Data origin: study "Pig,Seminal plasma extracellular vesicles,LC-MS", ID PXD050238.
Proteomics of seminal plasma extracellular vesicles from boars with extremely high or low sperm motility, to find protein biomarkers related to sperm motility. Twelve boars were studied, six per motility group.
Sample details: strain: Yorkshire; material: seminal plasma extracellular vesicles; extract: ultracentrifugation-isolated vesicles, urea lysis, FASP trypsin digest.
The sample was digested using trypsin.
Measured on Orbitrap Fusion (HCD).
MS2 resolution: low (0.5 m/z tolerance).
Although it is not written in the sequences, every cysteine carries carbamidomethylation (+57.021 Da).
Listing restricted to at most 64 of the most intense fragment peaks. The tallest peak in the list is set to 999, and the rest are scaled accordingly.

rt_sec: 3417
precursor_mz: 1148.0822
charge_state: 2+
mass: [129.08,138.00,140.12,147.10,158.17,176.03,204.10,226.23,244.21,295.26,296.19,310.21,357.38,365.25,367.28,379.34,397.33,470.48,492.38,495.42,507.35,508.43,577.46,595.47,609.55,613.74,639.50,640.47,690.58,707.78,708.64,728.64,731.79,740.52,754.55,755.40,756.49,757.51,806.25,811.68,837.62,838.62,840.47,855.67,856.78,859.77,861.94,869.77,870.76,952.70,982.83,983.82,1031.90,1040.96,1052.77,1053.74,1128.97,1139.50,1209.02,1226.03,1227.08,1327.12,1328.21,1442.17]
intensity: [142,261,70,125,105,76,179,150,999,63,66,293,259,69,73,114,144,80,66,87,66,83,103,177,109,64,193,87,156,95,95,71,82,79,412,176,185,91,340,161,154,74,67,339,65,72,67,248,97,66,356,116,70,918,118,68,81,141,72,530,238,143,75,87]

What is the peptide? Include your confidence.
QSPPDSLEDTPPATQNFIIPK
Match confidence: high, 99%

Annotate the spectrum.
147.10 -> y1, 244.21 -> y2, 357.38 -> y3, 470.48 -> y4, 731.79 -> y6, 859.77 -> y7, 1031.90 -> y9, 1128.97 -> y10, 1226.03 -> y11, 613.74 -> y11^2, 1327.12 -> y12, 1442.17 -> y13, 1040.96 -> y19^2, 226.23 -> y2-H2O, 1209.02 -> y11-NH3, 295.26 -> b3-H2O, 296.19 -> b3-NH3, 507.35 -> b5-H2O, 508.43 -> b5-NH3, 595.47 -> b6-NH3, 837.62 -> b8-NH3, 952.70 -> b9-NH3, 1052.77 -> b10-H2O, 1139.50 -> parent-H2O^2, 838.62 -> b8-NH3 isotope, 1227.08 -> y11 isotope, 1328.21 -> y12 isotope

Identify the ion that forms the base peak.
Peak m/z 244.21 -> y2: the last 2 residues (PK), charge 1+.

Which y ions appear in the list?
y1, y2, y3, y4, y6, y7, y9, y10, y11, y12, y13 and y19.